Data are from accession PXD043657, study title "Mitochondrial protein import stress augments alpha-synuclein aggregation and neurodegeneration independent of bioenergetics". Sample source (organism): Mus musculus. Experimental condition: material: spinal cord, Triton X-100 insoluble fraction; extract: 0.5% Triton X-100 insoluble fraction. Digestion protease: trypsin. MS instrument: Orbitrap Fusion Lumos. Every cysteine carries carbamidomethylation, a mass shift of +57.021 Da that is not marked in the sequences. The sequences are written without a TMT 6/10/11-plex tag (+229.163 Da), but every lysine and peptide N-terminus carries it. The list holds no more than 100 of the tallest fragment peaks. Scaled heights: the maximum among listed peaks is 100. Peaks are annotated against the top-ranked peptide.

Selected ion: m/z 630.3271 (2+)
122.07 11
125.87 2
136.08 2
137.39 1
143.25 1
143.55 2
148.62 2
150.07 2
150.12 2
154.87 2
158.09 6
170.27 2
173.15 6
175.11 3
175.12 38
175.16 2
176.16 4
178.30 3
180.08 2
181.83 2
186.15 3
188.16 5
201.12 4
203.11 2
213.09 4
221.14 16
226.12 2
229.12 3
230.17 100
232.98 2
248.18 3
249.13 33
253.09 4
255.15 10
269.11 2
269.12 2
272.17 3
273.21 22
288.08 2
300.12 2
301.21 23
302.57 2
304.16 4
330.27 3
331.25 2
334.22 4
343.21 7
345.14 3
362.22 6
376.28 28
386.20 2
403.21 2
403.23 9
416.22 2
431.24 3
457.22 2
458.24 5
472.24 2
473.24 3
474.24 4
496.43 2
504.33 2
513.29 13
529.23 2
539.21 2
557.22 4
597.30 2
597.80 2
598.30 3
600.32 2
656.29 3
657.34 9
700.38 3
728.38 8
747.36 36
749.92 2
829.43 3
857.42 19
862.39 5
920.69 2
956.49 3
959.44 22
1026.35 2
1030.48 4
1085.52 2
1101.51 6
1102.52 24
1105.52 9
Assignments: 175.12: y1 | 304.16: y2 | 403.23: y3 | 747.36: y7 | 862.39: y8 | 959.44: y9 | 301.21: b1 | 513.29: b3 | 600.32: b4 | 657.34: b5 | 728.38: b6 | 857.42: b7 | 956.49: b8 | 158.09: y1-NH3 | 386.20: y3-NH3 | 273.21: a1 | 700.38: a6 | 829.43: a7 | 300.12: internal-PDS | 345.14: internal-SGAE | 557.22: internal-PDSGAE | 230.17: tag ion
Rank 1: APDSGAEVER
Confidence in the match: 0.99
Chemical formula: C49[13C]4H87N14[15N]O20 | Cleavages seen: 9 of 9 | From protein: Microtubule-associated protein 1A (Map1a, Q9QYR6) | Observed mass: 1258.640 Da